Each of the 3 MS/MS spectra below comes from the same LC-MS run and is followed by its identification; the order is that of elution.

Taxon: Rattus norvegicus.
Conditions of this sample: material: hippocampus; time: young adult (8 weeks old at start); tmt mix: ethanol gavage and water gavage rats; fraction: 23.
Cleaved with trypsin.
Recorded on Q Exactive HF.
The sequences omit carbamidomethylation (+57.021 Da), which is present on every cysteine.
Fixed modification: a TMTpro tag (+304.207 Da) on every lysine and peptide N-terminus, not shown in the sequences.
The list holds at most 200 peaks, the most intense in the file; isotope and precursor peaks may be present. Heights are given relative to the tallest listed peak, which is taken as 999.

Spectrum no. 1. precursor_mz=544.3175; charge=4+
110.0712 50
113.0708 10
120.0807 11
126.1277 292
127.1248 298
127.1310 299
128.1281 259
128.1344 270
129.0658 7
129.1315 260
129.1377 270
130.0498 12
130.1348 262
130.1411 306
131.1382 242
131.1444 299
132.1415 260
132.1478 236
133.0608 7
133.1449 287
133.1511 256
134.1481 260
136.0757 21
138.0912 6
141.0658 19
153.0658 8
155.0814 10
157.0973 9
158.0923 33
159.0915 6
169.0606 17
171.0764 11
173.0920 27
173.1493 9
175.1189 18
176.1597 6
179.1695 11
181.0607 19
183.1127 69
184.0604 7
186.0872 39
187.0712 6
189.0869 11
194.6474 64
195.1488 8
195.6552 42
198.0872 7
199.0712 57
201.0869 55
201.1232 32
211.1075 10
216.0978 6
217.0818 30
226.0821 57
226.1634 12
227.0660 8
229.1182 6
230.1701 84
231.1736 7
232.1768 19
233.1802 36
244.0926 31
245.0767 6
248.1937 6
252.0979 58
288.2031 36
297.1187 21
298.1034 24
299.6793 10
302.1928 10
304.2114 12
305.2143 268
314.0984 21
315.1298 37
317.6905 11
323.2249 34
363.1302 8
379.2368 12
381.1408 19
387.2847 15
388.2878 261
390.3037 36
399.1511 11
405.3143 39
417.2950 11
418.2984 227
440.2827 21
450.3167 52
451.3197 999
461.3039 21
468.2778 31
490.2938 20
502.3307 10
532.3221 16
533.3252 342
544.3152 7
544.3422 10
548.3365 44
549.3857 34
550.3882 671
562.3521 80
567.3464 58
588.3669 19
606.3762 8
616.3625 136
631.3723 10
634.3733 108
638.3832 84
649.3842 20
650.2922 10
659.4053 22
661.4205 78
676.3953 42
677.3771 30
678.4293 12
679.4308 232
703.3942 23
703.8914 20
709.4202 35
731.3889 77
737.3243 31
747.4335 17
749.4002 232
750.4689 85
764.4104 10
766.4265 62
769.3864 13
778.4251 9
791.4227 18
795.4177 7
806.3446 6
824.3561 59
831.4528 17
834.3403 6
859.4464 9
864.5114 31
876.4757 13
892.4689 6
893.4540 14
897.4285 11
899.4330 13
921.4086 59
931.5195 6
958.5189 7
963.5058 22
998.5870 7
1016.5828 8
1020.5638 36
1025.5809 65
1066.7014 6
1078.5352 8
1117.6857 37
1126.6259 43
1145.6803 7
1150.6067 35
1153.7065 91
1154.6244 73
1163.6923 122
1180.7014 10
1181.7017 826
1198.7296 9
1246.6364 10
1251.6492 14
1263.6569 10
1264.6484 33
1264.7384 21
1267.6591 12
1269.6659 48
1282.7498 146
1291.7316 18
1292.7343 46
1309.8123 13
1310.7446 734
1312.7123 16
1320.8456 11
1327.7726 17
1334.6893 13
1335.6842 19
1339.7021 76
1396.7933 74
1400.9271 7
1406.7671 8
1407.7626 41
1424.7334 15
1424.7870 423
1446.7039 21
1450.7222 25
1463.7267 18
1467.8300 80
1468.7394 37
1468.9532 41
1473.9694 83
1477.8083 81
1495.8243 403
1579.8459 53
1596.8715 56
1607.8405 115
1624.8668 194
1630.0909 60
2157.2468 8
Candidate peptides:
1. IDTDKENAEVK | 0.99
Theoretical neutral mass: 2173.2412 Da | Precursor error: -0.1 ppm | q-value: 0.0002 | From protein: Kinectin 1 (Ktn1, A0A8I6A4W2)
Annotated peaks: 126.1277 is reporter ion, 127.1248 is reporter ion, 127.1310 is reporter ion, 128.1281 is reporter ion, 128.1344 is reporter ion, 129.1315 is reporter ion, 129.1377 is reporter ion, 130.1348 is reporter ion, 130.1411 is reporter ion, 131.1382 is reporter ion, 131.1444 is reporter ion, 132.1415 is reporter ion, 132.1478 is reporter ion, 133.1449 is reporter ion, 133.1511 is reporter ion, 134.1481 is reporter ion, 158.0923 is int. NA-CO, 173.0920 is int. AE-CO, 186.0872 is int. NA, 189.0869 is int. DT-CO, 199.0712 is int. DT-H2O, 201.0869 is int. AE, 201.1232 is int. EV-CO, 211.1075 is int. EV-H2O, 216.0978 is int. EN-CO, 217.0818 is int. DT, 226.0821 is int. EN-H2O, 226.1634 is y1^2, 229.1182 is int. EV, 244.0926 is int. EN, 297.1187 is int. ENA-H2O, 305.2143 is cleaved tag, 315.1298 is int. ENA, 390.3037 is a1, 418.2984 is b1, 451.3197 is y1, 533.3252 is b2, 544.3152 is parent^4, 544.3422 is int. KE-H2O, 548.3365 is int. DK, 550.3882 is y2, 562.3521 is int. KE, 606.3762 is a3, 616.3625 is b3-H2O, 631.3723 is int. TDK-H2O, 634.3733 is b3, 649.3842 is int. TDK, 661.4205 is y3-H2O, 676.3953 is int. KEN, 677.3771 is int. DKE, 679.4308 is y3, 731.3889 is b4-H2O, 747.4335 is int. KENA, 749.4002 is b4, 750.4689 is y4, 764.4104 is int. DTDK, 778.4251 is int. TDKE, 791.4227 is int. DKEN, 864.5114 is y5, 1153.7065 is a5, 1163.6923 is b5-H2O, 1181.7017 is b5, 1282.7498 is a6, 1292.7343 is b6-H2O, 1310.7446 is b6, 1396.7933 is a7, 1406.7671 is b7-H2O, 1407.7626 is b7-NH3, 1424.7870 is b7, 1467.8300 is a8, 1477.8083 is b8-H2O, 1495.8243 is b8, 1596.8715 is a9, 1607.8405 is b9-NH3, 1624.8668 is b9

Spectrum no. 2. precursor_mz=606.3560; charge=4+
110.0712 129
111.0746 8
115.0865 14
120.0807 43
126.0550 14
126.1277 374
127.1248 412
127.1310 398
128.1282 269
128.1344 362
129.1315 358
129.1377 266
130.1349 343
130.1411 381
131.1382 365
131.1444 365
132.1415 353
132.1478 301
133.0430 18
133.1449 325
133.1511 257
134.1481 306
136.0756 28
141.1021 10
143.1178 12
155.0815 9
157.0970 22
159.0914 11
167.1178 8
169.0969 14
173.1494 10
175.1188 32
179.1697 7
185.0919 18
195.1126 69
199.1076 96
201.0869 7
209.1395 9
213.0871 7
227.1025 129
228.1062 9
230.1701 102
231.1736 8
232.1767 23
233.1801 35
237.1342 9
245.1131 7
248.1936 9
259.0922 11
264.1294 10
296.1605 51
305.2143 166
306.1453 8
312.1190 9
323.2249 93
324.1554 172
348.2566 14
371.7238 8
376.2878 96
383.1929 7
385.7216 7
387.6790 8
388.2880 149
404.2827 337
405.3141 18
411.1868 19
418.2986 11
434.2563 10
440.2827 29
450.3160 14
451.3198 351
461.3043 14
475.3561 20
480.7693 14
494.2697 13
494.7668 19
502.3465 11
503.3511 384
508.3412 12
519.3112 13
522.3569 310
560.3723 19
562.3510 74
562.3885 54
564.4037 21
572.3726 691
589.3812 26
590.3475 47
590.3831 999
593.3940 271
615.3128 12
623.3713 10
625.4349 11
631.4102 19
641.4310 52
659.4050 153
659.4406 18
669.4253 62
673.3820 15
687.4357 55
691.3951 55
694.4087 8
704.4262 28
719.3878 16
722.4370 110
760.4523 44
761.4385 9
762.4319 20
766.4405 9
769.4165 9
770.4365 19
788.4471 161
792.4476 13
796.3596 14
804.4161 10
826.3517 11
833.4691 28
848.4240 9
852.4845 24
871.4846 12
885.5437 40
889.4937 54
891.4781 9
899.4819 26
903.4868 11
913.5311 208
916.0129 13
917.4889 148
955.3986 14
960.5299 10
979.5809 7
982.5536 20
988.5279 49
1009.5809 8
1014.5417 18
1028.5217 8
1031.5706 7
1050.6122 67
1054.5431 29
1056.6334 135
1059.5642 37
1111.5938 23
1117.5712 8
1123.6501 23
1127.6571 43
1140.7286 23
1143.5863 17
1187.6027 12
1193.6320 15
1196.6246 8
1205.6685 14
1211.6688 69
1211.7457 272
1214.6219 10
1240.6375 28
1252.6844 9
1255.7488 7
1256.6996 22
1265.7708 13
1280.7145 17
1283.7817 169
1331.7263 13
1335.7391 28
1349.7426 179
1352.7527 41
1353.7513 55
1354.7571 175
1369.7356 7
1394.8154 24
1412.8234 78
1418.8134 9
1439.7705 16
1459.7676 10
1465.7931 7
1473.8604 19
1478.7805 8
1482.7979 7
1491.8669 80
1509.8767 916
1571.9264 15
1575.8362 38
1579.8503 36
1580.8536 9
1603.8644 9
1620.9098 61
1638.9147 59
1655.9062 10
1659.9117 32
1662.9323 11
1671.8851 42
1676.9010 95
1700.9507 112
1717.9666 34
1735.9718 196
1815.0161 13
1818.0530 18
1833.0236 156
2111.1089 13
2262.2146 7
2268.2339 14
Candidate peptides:
1. VVSPPEPEKEEAAK | 0.99
Theoretical neutral mass: 2421.3937 Da | Precursor error: +0.5 ppm | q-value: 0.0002 | From protein: Cell cycle and apoptosis regulator 2 (Ccar2, F1LM55)
Annotated peaks: 126.1277 is reporter ion, 127.1248 is reporter ion, 127.1310 is reporter ion, 128.1282 is reporter ion, 128.1344 is reporter ion, 129.1315 is reporter ion, 129.1377 is reporter ion, 130.1349 is reporter ion, 130.1411 is reporter ion, 131.1382 is reporter ion, 131.1444 is reporter ion, 132.1415 is reporter ion, 132.1478 is reporter ion, 133.1449 is reporter ion, 133.1511 is reporter ion, 134.1481 is reporter ion, 157.0970 is int. SP-CO, 167.1178 is int. PP-CO, 185.0919 is int. SP, 195.1126 is int. PP, 199.1076 is int. PE-CO, 201.0869 is int. EA, 227.1025 is int. PE, 228.1062 is int. PE isotope, 259.0922 is int. EE, 305.2143 is cleaved tag, 306.1453 is int. PPE-H2O, 324.1554 is int. PPE, 376.2878 is a1, 404.2827 is b1, 411.1868 is int. SPPE, 451.3198 is y1, 475.3561 is a2, 480.7693 is y12^4, 503.3511 is b2, 522.3569 is y2, 562.3510 is int. EK, 562.3885 is a3, 572.3726 is b3-H2O, 590.3831 is b3, 593.3940 is y3, 659.4050 is int. PEK, 659.4406 is a4, 669.4253 is b4-H2O, 673.3820 is int. EKE-H2O, 687.4357 is b4, 691.3951 is int. EKE, 704.4262 is y4-H2O, 722.4370 is y4, 762.4319 is int. KEEA, 788.4471 is int. EPEK, 833.4691 is y5-H2O, 913.5311 is b6, 917.4889 is int. PEKEE, 960.5299 is y12^2, 982.5536 is int. PPEPEK, 988.5279 is int. PEKEEA, 1014.5417 is int. PEPEKE, 1265.7708 is y6-H2O, 1283.7817 is y6, 1394.8154 is y7-H2O, 1412.8234 is y7, 1491.8669 is y8-H2O, 1509.8767 is y8, 1571.9264 is b9, 1620.9098 is y9-H2O, 1638.9147 is y9, 1717.9666 is y10-H2O, 1735.9718 is y10, 1815.0161 is y11-H2O, 1833.0236 is y11

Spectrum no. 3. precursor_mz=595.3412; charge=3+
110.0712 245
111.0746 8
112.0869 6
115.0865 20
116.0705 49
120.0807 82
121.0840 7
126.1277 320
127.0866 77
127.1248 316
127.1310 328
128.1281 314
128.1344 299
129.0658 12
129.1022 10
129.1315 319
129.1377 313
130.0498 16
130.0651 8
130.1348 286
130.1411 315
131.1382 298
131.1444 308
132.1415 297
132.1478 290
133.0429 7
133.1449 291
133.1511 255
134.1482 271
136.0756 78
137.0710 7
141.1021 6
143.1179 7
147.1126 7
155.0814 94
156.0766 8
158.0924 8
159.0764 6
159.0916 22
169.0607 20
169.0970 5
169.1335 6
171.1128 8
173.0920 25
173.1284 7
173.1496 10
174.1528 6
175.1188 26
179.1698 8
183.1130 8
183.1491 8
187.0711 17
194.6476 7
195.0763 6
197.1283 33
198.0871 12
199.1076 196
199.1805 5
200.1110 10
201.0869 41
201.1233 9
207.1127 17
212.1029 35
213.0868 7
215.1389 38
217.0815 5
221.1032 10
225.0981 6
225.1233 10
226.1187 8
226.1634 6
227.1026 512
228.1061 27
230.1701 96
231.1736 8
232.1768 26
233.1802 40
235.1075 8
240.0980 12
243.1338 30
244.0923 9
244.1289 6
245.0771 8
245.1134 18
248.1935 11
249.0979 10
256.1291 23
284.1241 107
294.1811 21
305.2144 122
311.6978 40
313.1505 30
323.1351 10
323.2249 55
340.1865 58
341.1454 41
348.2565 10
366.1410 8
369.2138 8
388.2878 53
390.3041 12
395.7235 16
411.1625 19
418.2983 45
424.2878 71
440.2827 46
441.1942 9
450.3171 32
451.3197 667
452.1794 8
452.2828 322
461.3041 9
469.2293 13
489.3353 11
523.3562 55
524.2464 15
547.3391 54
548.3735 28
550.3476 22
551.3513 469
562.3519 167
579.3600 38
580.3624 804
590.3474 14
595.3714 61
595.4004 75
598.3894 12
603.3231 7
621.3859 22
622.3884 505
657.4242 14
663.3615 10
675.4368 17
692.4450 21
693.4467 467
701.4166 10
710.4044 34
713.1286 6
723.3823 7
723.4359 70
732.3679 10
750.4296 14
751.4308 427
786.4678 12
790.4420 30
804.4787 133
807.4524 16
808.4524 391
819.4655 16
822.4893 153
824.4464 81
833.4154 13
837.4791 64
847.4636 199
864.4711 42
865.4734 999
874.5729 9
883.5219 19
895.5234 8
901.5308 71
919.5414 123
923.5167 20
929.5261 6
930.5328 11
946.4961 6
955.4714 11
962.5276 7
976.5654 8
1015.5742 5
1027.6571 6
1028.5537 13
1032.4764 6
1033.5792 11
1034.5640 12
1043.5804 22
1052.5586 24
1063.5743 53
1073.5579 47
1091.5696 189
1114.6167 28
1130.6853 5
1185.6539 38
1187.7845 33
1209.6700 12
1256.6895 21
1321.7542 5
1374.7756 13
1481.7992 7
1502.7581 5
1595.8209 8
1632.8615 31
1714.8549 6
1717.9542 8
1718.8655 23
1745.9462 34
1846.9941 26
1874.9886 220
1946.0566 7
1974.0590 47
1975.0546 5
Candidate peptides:
1. FVAEGGPELEK | 0.99
Theoretical neutral mass: 1783.0013 Da | Precursor error: +0.3 ppm | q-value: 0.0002 | From protein: SURP and G-patch domain-containing protein 1 (Sugp1, Q68FU8)
Annotated peaks: 120.0807 is imm(F), 121.0840 is imm(F) isotope, 126.1277 is reporter ion, 127.0866 is int. GP-CO, 127.1248 is reporter ion, 127.1310 is reporter ion, 128.1281 is reporter ion, 128.1344 is reporter ion, 129.1315 is reporter ion, 129.1377 is reporter ion, 130.1348 is reporter ion, 130.1411 is reporter ion, 131.1382 is reporter ion, 131.1444 is reporter ion, 132.1415 is reporter ion, 132.1478 is reporter ion, 133.1449 is reporter ion, 133.1511 is reporter ion, 134.1482 is reporter ion, 143.1179 is int. VA-CO, 155.0814 is int. GP, 159.0764 is int. EG-CO, 169.0607 is int. EG-H2O, 171.1128 is int. VA, 173.0920 is int. AE-CO, 187.0711 is int. EG, 199.1076 is int. PE-CO, 200.1110 is int. PE-CO isotope, 201.0869 is int. AE, 212.1029 is int. GGP, 215.1389 is int. EL-CO, 225.1233 is int. EL-H2O, 226.1634 is y1^2, 227.1026 is int. PE, 228.1061 is int. PE isotope, 243.1338 is int. EL, 244.0923 is int. EGG, 284.1241 is int. GPE, 305.2144 is cleaved tag, 340.1865 is int. PEL, 341.1454 is int. EGGP, 424.2878 is a1, 451.3197 is y1, 452.2828 is b1, 469.2293 is int. PELE, 523.3562 is a2, 551.3513 is b2, 562.3519 is y2-H2O, 580.3624 is y2, 622.3884 is b3, 675.4368 is y3-H2O, 693.4467 is y3, 723.4359 is a4, 751.4308 is b4, 790.4420 is b5-H2O, 804.4787 is y4-H2O, 808.4524 is b5, 822.4893 is y4, 837.4791 is a6, 847.4636 is b6-H2O, 865.4734 is b6, 901.5308 is y5-H2O, 919.5414 is y5, 962.5276 is b7, 976.5654 is y6, 1015.5742 is y7-H2O, 1033.5792 is y7, 1063.5743 is a8, 1073.5579 is b8-H2O, 1091.5696 is b8